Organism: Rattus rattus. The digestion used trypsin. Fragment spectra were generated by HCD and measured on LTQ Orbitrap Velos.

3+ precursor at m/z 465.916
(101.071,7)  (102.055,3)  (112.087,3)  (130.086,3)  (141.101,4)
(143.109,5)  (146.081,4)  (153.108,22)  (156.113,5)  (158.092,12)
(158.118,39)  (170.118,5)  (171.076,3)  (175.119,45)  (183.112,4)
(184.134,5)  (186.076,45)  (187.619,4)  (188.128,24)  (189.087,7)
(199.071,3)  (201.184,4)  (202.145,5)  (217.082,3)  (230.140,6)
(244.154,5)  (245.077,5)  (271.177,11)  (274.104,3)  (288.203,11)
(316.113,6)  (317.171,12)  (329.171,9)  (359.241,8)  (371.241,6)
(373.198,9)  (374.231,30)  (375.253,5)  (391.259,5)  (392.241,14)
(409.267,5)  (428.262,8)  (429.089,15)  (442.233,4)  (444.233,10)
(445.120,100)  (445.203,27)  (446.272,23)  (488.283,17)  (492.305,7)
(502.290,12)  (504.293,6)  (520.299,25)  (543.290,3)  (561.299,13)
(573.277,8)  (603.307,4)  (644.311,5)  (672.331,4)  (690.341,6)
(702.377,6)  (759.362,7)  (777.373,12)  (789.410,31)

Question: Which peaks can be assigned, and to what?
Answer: y1 +R 175.119; y2 +L 288.203; y4 +GT 446.272; y5 +D 561.299; y6 +E 690.341; y7 +S 777.373; b1 +[iTRAQ8plex]-S 392.241; b2 +Q 520.299; y1-NH3 158.092; y2-NH3 271.177; y3-H2O 371.241; y4-H2O 428.262; y5-H2O 543.290; y6-H2O 672.331; y7-H2O 759.362; b2-H2O 502.290; a2 492.305; int(DGT) 274.104; imm Q 101.071; imm E 102.055; imm R-NH3 112.087

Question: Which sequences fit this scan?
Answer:
#1 [iTRAQ8plex]-SQVSEDGTLR, probability 99%

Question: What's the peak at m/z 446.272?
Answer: m/z 446.272 is due to y4, that is, the last 4 residues (GTLR), charge 1+.

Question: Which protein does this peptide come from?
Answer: HID1 domain containing (Hid1, D4A0C3, Rattus norvegicus), residues 630 to 639.

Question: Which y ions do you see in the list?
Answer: y1, y2, y4, y5, y6 and y7.